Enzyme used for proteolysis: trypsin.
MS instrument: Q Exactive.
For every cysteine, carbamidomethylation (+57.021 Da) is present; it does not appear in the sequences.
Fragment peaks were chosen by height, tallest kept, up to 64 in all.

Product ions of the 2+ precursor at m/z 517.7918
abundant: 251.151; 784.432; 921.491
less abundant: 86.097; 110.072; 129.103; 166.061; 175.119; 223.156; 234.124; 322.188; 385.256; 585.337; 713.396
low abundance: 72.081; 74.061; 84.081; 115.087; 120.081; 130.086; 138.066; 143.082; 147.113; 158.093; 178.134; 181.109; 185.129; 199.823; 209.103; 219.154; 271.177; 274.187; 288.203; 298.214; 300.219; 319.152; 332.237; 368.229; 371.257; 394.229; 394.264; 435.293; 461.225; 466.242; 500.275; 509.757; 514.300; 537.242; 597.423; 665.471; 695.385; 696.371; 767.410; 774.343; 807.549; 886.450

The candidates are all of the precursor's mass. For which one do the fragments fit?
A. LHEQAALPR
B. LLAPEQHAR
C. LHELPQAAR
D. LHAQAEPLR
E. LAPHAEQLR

Answer: D (LHAQAEPLR). The b and y ion matches total 5 for A, 3 for B, 4 for C, 10 for D and 4 for E.

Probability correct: 99%
Peaks accounted for: y(7) 784.43, b(2) 251.15, y(8) 921.49, y(6) 713.40, immonium H 110.07, y(3) 385.26, immonium L/I 86.10, y(1) 175.12, y(5) 585.34, b(3) 322.19, a(2) 223.16, y(3)-NH3 368.23, int HA 209.10, y(2)-NH3 271.18, y(6)-NH3 696.37, y(2) 288.20, y(6)-H2O 695.39, y(4) 514.30, int HA-CO 181.11, y(1)-NH3 158.09, y(7)-NH3 767.41